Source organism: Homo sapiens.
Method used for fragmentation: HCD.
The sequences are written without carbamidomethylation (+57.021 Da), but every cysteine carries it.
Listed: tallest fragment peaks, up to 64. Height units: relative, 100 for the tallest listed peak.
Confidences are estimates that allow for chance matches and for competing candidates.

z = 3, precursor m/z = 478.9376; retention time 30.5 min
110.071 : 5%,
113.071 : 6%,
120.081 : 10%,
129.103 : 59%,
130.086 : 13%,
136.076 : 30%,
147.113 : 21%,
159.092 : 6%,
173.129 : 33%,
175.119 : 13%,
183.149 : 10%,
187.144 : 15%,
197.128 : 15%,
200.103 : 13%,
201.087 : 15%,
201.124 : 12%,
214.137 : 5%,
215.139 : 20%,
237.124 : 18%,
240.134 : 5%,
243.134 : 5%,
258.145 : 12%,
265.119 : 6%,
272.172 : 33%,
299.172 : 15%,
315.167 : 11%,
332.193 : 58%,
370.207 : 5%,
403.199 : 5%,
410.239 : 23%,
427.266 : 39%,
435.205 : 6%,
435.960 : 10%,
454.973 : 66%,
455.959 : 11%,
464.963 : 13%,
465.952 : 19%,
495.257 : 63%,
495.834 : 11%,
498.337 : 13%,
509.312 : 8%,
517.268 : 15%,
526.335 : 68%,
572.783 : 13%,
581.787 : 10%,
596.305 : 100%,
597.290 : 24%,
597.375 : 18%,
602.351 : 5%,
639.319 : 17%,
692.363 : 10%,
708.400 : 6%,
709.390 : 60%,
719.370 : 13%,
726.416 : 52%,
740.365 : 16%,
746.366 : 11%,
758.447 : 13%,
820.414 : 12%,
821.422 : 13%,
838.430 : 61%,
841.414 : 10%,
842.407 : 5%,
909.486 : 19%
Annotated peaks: 129.103 y1-18, 130.086 y1-17, 136.076 immonium Y, 147.113 y1, 187.144 internal IT-28, 197.128 internal IT-18, 200.103 internal AQ, 201.087 internal AE, 214.137 b4^2+, 215.139 internal IT, 237.124 internal TY-28, 243.134 internal EI, 258.145 y2-17, 265.119 internal TY, 299.172 internal VAQ, 315.167 y3-17, 332.193 y3, 370.207 internal AQVA, 410.239 b4-17, 427.266 b4, 495.257 y4, 498.337 a5, 509.312 b5-17, 526.335 b5, 596.305 y5, 597.375 b6, 692.363 y6-17, 708.400 b7-18, 709.390 y6, 726.416 b7, 820.414 y7-18, 838.430 y7
Candidates, best first:
* KVAQVAEITYGQK	very high
Modified residues: none
Elemental formula: C64H107N17O20
Calculated monoisotopic mass: 1433.7878 Da
Precursor mass error: +2.2 ppm
Explained intensity: 65%
Backbone bonds with an ion: 8 of 12
Protein: Erlin-2 (ERLIN2, O94905)
Location: 220-232
Organism: Homo sapiens
Measured neutral mass: 1433.791 Da
Order not shown by the fragments: K1-Q4, G11-Q12